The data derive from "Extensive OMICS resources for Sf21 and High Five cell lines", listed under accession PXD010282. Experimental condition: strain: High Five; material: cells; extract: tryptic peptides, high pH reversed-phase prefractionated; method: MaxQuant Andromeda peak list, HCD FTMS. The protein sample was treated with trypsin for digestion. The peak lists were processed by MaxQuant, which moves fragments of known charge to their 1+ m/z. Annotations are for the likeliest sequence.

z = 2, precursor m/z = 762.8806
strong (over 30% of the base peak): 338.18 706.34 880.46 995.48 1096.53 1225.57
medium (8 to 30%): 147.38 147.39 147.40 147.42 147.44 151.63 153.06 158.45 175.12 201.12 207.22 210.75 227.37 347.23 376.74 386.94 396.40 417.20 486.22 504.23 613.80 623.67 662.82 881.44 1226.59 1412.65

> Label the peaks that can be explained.
175.12 -> y1, 338.18 -> y2, 880.46 -> y7, 995.48 -> y8, 1096.53 -> y9, 1225.57 -> y10, 662.82 -> y11²⁺, 706.34 -> y12²⁺, 201.12 -> b2, 417.20 -> internal SVET

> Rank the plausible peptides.
ISVETDGEKVEYR
Confidence: 0.99

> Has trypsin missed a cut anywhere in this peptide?
Missed cleavages: 1; C-terminal to K9.

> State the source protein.
rRNA 2'-O-methyltransferase fibrillarin (LOC113505088, A0A7E5WRK5, Trichoplusia ni), residues 129 to 141.